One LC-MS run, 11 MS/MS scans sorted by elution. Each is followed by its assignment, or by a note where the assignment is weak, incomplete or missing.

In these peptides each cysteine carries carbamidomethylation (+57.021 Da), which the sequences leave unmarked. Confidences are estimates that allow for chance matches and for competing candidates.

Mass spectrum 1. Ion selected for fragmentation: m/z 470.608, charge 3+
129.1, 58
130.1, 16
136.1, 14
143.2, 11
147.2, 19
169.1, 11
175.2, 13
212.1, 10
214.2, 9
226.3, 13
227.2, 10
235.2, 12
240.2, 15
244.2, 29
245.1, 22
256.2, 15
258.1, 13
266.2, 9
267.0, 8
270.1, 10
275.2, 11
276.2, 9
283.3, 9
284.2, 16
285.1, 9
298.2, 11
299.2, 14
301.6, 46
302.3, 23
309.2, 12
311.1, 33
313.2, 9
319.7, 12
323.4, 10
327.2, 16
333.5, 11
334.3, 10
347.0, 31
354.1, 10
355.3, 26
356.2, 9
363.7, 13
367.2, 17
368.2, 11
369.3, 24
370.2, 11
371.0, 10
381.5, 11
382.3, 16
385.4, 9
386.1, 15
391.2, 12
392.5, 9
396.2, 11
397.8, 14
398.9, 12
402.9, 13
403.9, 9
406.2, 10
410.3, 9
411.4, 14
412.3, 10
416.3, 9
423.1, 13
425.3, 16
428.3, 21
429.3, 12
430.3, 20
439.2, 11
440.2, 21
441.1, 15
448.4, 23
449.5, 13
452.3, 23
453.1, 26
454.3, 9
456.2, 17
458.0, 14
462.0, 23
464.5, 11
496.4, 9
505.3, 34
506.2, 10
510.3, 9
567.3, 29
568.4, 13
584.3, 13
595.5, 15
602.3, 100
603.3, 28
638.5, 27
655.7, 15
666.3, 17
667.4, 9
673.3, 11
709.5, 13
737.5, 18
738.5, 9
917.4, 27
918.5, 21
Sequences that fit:
  VKKPAAAAAPGTAEK [0.99]
Chemical formula: C62H108N18O19
Marked peaks:
129.1  y_1-H2O
147.2  y_1
258.1  y_2-H2O
276.2  y_2
301.6  y_6 2+
369.3  b_8 2+
430.3  y_4-H2O
505.3  y_5
506.2  y_5 iso1
595.5  b_6
602.3  y_6
603.3  y_6 iso1
673.3  y_7
737.5  b_8
738.5  b_8 iso1

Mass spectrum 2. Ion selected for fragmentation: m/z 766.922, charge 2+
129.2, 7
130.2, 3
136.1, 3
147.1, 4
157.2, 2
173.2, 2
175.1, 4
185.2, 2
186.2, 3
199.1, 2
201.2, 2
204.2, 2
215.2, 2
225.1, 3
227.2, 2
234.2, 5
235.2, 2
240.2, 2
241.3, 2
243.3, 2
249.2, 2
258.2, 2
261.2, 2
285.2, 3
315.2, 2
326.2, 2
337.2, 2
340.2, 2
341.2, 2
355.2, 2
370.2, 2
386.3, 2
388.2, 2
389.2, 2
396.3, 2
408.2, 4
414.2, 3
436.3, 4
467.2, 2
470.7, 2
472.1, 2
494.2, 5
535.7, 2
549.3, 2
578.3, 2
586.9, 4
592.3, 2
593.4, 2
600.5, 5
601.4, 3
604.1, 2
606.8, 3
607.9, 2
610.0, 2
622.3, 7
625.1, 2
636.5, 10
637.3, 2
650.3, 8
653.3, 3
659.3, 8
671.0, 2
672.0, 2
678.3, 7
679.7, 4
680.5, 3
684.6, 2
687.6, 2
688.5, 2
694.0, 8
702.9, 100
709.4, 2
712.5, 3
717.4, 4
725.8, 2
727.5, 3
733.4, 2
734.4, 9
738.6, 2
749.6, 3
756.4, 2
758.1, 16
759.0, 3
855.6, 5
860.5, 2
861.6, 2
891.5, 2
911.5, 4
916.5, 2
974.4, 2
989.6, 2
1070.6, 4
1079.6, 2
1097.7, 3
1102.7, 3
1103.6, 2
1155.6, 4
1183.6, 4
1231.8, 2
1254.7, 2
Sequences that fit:
  VGQEIEVRPGIVSK and a sodium ion in place of a proton (+21.982 Da), position not fixed by the fragments [0.90]
Marked peaks:
147.1  y_1
234.2  y_2
285.2  b_3
408.2  a_4
436.3  b_4
600.5  y_6
650.3  a_6
678.3  b_6
717.4  y_13 2+
758.1  parent-H2O 2+
855.6  y_8
1070.6  b_10-NH3
1097.7  y_10
1183.6  b_11-NH3

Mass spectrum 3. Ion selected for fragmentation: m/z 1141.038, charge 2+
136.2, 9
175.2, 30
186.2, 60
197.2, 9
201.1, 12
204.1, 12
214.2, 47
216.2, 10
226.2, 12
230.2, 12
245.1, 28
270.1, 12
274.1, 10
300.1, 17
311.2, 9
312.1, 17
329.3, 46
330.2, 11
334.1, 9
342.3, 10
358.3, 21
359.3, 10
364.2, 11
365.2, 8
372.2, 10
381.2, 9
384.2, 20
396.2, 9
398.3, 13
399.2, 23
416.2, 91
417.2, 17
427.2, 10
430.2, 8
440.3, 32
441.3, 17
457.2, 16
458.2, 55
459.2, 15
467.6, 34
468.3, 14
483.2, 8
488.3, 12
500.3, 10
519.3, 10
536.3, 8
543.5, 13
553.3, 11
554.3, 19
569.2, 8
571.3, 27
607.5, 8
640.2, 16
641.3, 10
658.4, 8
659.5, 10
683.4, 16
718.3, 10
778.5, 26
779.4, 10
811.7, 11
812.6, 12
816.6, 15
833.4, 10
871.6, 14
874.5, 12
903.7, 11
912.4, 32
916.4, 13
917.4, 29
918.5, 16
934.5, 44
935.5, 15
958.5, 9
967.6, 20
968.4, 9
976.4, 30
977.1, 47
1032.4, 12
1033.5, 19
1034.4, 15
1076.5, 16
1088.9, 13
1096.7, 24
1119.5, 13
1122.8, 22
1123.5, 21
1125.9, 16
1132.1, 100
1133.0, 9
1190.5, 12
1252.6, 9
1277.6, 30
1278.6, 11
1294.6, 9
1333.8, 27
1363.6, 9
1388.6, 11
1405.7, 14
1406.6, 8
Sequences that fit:
  NVDELSSLQSSADTSSSRPGSR picked at isotope +1 [0.98]
Chemical formula: C89H150N30O40
Marked peaks:
175.2  y_1
186.2  a_2
214.2  b_2
311.2  b_3-H2O
312.1  b_3-NH3
329.3  b_3
399.2  y_4-NH3
416.2  y_4
417.2  y_4 iso1
430.2  a_4
440.3  b_4-H2O
458.2  b_4
459.2  b_4 iso1
553.3  b_5-H2O
554.3  b_5-NH3 or y_5-H2O
571.3  b_5
640.2  b_6-H2O
658.4  b_6
659.5  y_6
833.4  y_8
912.4  y_18 2+
917.4  y_9-NH3
918.5  y_9-NH3 iso1
934.5  y_9
935.5  y_9 iso1
958.5  a_9
1277.6  y_13-NH3
1278.6  y_13-NH3 iso1
1294.6  y_13

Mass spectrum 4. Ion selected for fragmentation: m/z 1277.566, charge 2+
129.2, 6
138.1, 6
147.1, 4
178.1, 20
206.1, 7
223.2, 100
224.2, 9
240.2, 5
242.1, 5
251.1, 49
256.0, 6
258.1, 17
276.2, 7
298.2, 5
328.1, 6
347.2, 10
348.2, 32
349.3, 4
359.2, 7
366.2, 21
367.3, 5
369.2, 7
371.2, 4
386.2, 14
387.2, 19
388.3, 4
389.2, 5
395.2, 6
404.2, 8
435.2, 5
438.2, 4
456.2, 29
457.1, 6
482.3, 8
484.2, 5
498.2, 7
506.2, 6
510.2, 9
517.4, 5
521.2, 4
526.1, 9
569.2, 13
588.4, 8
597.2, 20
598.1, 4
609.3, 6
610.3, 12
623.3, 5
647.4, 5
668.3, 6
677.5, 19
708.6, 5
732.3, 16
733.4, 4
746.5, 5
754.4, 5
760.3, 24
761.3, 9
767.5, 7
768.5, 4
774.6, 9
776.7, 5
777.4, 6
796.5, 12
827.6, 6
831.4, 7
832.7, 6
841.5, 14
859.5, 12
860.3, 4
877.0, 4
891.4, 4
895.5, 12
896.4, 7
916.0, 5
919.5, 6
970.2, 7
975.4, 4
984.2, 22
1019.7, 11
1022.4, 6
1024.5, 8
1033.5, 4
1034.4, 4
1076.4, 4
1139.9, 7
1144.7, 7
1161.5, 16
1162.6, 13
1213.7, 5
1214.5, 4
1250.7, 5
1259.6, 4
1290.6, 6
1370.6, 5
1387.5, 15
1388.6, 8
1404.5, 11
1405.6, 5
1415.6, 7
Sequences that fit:
  HIDCAYVYQNEHEVGEAIQEK and a sodium ion in place of a proton (+21.982 Da), position not fixed by the fragments [0.90]
Marked peaks:
129.2  y_1-H2O
147.1  y_1
223.2  a_2
251.1  b_2
258.1  y_2-H2O
276.2  y_2
348.2  b_3-H2O
366.2  b_3
367.3  b_3 iso1
386.2  y_3-H2O
387.2  y_3-NH3
388.3  y_3-NH3 iso1
404.2  y_3
498.2  a_4
517.4  y_4
526.1  b_4
569.2  a_5
588.4  y_5
597.2  b_5
598.1  b_5 iso1
732.3  a_6
760.3  b_6
761.3  b_6 iso1
796.5  y_7
831.4  a_7
841.5  b_7-H2O
859.5  b_7
860.3  b_7 iso1
895.5  y_8
896.4  y_8 iso1
1019.7  b_17 2+
1022.4  b_8
1024.5  y_9
1161.5  y_10
1162.6  y_10 iso1
1290.6  y_11
1387.5  y_12-NH3
1388.6  y_12-NH3 iso1
1404.5  y_12
1405.6  y_12 iso1

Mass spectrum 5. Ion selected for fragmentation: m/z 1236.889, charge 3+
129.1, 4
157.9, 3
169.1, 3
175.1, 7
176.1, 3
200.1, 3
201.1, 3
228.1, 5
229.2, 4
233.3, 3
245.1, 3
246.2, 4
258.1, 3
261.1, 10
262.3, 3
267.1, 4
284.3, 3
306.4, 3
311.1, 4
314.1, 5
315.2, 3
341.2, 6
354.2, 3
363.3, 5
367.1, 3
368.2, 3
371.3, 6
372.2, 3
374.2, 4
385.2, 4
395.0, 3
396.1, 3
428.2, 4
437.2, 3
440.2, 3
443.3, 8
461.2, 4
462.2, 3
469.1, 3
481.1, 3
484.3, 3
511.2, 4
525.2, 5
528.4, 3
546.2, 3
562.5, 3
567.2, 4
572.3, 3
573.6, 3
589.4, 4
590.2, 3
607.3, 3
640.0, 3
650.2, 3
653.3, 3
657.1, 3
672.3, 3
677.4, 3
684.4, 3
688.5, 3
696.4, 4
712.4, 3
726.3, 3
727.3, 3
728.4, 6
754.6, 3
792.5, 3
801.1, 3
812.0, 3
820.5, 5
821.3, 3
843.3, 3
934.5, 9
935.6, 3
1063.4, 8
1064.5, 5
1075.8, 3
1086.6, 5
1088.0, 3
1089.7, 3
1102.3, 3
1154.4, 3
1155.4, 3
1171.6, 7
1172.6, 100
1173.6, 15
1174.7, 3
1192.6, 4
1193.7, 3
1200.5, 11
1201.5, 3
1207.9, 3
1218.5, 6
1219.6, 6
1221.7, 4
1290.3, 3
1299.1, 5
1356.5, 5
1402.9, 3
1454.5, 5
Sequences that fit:
  MELSLNIPVNHGPQEESCGSSQLHENSGSPETSR picked at isotope +1 [0.60]
  MELSLNIPVN[Deamidated]HGPQEESCGSSQLHENSGSPETSR [0.15]
Marked peaks (top candidate):
175.1  y_1
261.1  b_2
363.3  y_3
374.2  b_3
443.3  b_4-H2O
461.2  b_4
589.4  y_5
820.5  y_8
821.3  y_8 iso1
934.5  y_9
935.6  y_9 iso1
1063.4  y_10
1064.5  y_10 iso1
1089.7  y_20 2+
1172.6  b_33-H2O 3+
1200.5  y_11
1201.5  y_11 iso1
1299.1  y_24 2+
1402.9  b_13

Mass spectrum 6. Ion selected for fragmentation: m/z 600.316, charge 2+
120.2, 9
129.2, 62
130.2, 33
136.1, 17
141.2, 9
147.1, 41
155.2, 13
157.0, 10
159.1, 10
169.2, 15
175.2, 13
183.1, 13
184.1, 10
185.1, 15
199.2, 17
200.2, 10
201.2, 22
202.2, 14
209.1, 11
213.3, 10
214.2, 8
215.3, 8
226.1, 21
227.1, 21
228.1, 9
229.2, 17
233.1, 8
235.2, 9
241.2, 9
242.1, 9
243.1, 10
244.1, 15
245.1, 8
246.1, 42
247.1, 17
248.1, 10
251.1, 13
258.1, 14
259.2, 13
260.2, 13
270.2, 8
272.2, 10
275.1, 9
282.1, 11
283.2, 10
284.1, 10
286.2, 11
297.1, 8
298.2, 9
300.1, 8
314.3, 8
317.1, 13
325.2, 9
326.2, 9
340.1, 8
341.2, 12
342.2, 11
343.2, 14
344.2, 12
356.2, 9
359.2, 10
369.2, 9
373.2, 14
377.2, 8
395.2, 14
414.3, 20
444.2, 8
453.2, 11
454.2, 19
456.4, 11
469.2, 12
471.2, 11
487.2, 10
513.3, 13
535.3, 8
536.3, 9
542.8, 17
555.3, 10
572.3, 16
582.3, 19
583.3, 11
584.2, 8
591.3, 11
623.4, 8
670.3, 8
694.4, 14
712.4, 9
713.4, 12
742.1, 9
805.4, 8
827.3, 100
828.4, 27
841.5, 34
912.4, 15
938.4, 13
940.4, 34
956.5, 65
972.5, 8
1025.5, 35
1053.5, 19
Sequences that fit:
  DKDFAIDIIK, carrying a sodium ion in place of a proton (+21.982 Da) at an undetermined site [0.90]
Marked peaks:
129.2  y_1-H2O
147.1  y_1
226.1  b_2-H2O
227.1  b_2-NH3
244.1  b_2
260.2  y_2
341.2  b_3-H2O
359.2  b_3
373.2  y_3
591.3  parent-H2O 2+
623.4  y_5
694.4  y_6
827.3  b_7
828.4  b_7 iso1
841.5  y_7
938.4  y_8-H2O
940.4  b_8
956.5  y_8
1053.5  b_9

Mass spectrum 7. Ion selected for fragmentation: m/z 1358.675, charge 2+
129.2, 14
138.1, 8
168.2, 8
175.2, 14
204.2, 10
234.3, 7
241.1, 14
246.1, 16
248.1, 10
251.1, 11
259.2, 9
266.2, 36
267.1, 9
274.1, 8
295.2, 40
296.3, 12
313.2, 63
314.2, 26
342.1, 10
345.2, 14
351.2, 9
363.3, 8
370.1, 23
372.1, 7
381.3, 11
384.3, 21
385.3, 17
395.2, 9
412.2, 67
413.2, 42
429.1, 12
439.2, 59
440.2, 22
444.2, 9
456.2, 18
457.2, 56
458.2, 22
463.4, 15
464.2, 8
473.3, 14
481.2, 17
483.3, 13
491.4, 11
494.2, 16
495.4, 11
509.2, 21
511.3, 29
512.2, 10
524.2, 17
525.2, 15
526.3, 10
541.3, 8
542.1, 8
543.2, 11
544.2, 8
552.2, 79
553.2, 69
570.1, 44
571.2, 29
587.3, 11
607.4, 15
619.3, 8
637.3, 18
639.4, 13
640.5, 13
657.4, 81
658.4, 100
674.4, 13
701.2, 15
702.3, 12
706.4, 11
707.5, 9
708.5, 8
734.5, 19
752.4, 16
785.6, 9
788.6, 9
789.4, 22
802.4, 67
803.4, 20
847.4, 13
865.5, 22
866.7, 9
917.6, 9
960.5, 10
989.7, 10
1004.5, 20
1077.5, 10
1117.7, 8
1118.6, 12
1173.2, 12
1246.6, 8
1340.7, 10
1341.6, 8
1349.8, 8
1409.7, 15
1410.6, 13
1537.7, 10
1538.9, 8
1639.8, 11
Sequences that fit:
  EEIHKDLLVTGAYEISDQSGGAGGLR picked at isotope +1 [0.65]
Marked peaks:
175.2  y_1
241.1  b_2-H2O
259.2  b_2
345.2  y_3
372.1  b_3
384.3  y_4-H2O
456.2  y_5-NH3
473.3  y_5
481.2  a_4
509.2  b_4
587.3  y_7
619.3  b_5-H2O
637.3  b_5
657.4  y_8-NH3
674.4  y_8
734.5  b_6-H2O
752.4  b_6
802.4  y_9
803.4  y_9 iso1
847.4  b_7-H2O
865.5  b_7
866.7  b_7 iso1
917.6  y_10
960.5  b_8-H2O
1004.5  y_11
1077.5  b_9
1117.7  y_12
1246.6  y_13
1409.7  y_14
1410.6  y_14 iso1
1537.7  y_16

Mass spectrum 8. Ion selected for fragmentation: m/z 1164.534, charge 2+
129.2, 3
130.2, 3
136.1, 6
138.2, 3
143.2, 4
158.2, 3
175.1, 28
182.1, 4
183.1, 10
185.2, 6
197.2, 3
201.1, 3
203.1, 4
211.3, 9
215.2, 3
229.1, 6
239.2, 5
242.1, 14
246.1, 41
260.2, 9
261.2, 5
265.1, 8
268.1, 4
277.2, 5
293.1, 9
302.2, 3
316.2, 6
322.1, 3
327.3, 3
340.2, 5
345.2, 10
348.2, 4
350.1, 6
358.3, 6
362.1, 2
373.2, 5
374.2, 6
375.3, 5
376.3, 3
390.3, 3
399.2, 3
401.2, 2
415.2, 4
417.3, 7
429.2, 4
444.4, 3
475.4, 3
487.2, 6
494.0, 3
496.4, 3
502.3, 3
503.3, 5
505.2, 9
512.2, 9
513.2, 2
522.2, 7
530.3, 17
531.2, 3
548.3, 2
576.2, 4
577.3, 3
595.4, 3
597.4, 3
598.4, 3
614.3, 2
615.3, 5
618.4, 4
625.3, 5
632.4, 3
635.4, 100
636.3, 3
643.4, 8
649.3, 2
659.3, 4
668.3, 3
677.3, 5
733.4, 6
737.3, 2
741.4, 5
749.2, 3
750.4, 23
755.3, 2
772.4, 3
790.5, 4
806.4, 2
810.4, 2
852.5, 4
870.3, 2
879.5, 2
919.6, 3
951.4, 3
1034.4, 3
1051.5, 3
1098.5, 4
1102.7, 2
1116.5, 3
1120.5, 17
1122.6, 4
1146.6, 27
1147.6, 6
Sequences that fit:
  EDEIATMECINNGKSIFEAR picked at isotope +1 [0.75]
Marked peaks:
175.1  y_1
229.1  y_2-NH3
246.1  y_2
487.2  b_4
505.2  y_4-NH3
522.2  y_4
530.3  a_5
635.4  y_5
636.3  y_5 iso1
659.3  b_6

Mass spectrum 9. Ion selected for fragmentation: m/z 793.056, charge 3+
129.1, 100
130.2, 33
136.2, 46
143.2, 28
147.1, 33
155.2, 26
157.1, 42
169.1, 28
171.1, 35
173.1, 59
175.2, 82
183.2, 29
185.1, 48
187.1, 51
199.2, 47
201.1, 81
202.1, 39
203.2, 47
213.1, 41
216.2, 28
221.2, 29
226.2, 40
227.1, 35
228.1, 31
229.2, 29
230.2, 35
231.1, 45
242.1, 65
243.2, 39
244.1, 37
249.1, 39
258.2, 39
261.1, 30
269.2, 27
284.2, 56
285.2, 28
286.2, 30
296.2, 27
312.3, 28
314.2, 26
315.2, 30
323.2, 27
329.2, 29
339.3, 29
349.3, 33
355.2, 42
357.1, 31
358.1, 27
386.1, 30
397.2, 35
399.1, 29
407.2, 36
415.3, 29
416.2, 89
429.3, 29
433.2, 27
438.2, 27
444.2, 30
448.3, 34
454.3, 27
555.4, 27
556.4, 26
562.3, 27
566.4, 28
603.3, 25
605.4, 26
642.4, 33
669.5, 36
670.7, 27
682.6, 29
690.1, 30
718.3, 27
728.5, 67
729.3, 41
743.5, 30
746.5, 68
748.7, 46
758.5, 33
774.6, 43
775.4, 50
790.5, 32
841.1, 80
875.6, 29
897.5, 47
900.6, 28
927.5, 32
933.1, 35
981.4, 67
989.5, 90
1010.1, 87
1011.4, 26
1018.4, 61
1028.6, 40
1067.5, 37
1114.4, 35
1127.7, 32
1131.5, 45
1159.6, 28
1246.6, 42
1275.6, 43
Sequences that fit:
  GGEDGPAIAIDLSGINETNDLKR plus a sodium ion in place of a proton (+21.982 Da), site not determined [0.90]
Marked peaks:
157.1  y_1-H2O
175.2  y_1
216.2  a_3
323.2  y_5 2+
416.2  y_3 or b_5
438.2  y_7 2+
454.3  y_12 3+
566.4  b_12 2+
746.5  y_6
841.1  y_15 2+
875.6  y_7
897.5  y_16 2+
933.1  y_17 2+
981.4  b_20 2+ or y_18 2+
989.5  y_8
1010.1  y_19 2+
1018.4  b_11
1067.5  y_20 2+
1131.5  b_12
1159.6  y_10
1246.6  y_11
1275.6  b_14

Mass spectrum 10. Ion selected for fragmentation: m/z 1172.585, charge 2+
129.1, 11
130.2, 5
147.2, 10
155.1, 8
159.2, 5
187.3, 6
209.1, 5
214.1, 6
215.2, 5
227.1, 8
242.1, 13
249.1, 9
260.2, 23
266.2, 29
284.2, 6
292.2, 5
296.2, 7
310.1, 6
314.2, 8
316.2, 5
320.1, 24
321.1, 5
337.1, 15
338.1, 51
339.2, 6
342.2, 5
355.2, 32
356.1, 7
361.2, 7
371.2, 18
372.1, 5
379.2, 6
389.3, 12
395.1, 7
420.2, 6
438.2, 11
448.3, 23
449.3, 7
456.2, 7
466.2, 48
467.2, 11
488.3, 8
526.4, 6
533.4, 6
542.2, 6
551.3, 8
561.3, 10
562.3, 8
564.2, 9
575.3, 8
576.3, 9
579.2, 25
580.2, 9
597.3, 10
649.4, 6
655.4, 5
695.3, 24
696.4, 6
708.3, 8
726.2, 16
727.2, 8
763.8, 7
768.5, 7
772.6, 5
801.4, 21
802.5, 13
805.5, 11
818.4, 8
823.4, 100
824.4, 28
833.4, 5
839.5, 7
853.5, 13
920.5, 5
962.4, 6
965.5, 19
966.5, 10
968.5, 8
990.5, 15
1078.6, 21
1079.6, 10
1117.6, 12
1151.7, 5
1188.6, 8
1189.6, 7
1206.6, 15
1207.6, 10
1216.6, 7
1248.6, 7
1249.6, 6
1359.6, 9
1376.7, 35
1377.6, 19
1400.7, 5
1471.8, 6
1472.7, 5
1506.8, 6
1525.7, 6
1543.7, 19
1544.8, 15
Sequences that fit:
  EAHQLFLEPEVLDPESVELK + a sodium ion in place of a proton (+21.982 Da) (site open) [0.90]
Marked peaks:
129.1  y_1-H2O
147.2  y_1
242.1  y_2-H2O
260.2  y_2
310.1  a_3
320.1  b_3-H2O
338.1  b_3
371.2  y_3-H2O
389.3  y_3
438.2  a_4
448.3  b_4-H2O
449.3  b_4-H2O iso1
466.2  b_4
467.2  b_4 iso1
488.3  y_4
551.3  a_5
561.3  b_5-H2O
575.3  y_5
579.2  b_5
580.2  b_5 iso1
708.3  b_6-H2O
726.2  b_6
727.2  b_6 iso1
801.4  y_7
802.5  y_7 iso1
839.5  b_7
968.5  b_8
1216.6  b_10
1359.6  y_12-NH3
1376.7  y_12
1377.6  y_12 iso1
1400.7  a_12
1525.7  b_13-H2O
1543.7  b_13
1544.8  b_13 iso1

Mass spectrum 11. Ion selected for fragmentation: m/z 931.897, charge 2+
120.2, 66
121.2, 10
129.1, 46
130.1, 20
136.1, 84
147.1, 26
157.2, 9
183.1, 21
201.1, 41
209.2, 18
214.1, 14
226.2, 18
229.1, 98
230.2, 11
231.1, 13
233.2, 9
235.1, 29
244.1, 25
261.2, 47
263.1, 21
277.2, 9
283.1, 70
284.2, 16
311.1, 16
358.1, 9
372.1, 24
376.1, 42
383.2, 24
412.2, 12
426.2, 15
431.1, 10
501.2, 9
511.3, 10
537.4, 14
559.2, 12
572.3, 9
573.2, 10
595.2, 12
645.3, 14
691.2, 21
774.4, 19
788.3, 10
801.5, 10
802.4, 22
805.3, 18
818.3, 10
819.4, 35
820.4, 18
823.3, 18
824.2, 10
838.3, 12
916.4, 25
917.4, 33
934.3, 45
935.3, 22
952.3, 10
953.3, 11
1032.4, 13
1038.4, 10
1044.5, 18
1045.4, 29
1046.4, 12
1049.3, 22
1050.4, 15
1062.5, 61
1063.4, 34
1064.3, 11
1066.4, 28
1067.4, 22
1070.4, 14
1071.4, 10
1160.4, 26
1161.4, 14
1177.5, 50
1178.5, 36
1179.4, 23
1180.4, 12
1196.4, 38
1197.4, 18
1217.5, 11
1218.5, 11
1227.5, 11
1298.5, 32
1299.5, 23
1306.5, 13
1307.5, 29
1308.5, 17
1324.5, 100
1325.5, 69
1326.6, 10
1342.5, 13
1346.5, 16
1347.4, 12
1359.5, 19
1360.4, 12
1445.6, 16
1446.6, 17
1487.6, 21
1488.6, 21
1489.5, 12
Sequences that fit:
  IDFYFDENPYFENK and a sodium ion in place of a proton (+21.982 Da), position not fixed by the fragments [0.90]
Marked peaks:
120.2  imm(F)
129.1  y_1-H2O
136.1  imm(Y)
147.1  y_1
201.1  a_2
229.1  b_2
244.1  y_2-NH3
261.2  y_2
358.1  b_3-H2O
376.1  b_3
412.2  y_3
511.3  a_4
559.2  y_4
802.4  y_6-NH3
819.4  y_6
820.4  y_6 iso1
916.4  y_7-NH3
1044.5  b_8
1045.4  y_8-NH3
1046.4  y_8-NH3 iso1
1062.5  y_8
1063.4  y_8 iso1
1160.4  y_9-NH3
1161.4  y_9-NH3 iso1
1177.5  y_9
1178.5  y_9 iso1
1306.5  y_10-H2O
1307.5  y_10-NH3
1308.5  y_10-NH3 iso1
1324.5  y_10
1325.5  y_10 iso1
1487.6  y_11
1488.6  y_11 iso1

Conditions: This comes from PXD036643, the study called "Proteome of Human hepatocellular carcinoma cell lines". Source species: Homo sapiens. Experimental condition: run type: fraction series; strain: HCCLM3; material: cultured cells; health: hepatocellular carcinoma; medium: DMEM with 10% fetal bovine serum; extract: whole-cell lysate tryptic peptides, high-pH reversed-phase fractionated; fraction: 3. The peptides result from digestion with trypsin. Fragmentation was carried out by HCD, with Q Exactive HF as the instrument. Fragment m/z values are accurate only to about 0.5.